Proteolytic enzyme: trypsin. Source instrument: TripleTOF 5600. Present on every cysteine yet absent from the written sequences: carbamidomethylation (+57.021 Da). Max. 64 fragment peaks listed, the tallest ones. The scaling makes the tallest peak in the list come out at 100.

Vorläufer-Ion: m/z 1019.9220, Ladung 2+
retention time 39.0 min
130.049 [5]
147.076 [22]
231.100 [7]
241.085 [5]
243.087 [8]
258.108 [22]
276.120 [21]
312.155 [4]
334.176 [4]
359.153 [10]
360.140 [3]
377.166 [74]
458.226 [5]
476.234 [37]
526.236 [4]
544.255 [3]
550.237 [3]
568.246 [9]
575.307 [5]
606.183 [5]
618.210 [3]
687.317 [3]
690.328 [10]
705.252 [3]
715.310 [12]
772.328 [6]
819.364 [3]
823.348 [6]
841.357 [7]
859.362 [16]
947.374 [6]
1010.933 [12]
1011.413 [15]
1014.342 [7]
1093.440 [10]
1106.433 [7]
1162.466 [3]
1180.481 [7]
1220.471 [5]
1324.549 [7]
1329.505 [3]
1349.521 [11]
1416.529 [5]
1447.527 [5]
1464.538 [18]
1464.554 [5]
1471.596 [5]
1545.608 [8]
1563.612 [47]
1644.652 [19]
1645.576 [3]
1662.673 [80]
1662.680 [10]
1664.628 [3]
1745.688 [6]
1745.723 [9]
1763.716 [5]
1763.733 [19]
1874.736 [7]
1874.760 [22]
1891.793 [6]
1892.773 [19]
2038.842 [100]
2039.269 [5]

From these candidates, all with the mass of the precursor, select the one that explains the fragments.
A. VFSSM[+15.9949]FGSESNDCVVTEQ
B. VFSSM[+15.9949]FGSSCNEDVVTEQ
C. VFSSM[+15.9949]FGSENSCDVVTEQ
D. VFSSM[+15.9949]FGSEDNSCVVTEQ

Best fit: B

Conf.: 99%
Matched peaks: [(130.049, "y1-NH3+"), (147.076, "y1+"), (231.100, "int(TE)"), (258.108, "y2-H2O+"), (276.120, "y2+"), (334.176, "b3+"), (359.153, "y3-H2O+"), (360.140, "y3-NH3+"), (377.166, "y3+"), (458.226, "y4-H2O+"), (476.234, "y4+"), (550.237, "b5-H2O+"), (568.246, "b5+"), (575.307, "y5+"), (687.317, "a6+"), (690.328, "y6+"), (715.310, "b6+"), (772.328, "b7+"), (819.364, "y7+"), (841.357, "b8-H2O+"), (859.362, "b8+"), (1010.933, "precursor-H2O++"), (1011.413, "precursor-NH3++"), (1093.440, "y9+"), (1106.433, "b10+"), (1162.466, "y10-H2O+"), (1180.481, "y10+"), (1220.471, "b11+"), (1324.549, "y12+"), (1349.521, "b12+"), (1447.527, "b13-NH3+"), (1464.538, "b13+"), (1471.596, "y13+"), (1545.608, "b14-H2O+"), (1563.612, "b14+"), (1644.652, "b15-H2O+"), (1662.680, "b15+"), (1745.723, "b16-H2O+"), (1763.733, "b16+"), (1874.760, "b17-H2O+"), (1892.773, "b17+"), (2038.842, "precursor+")]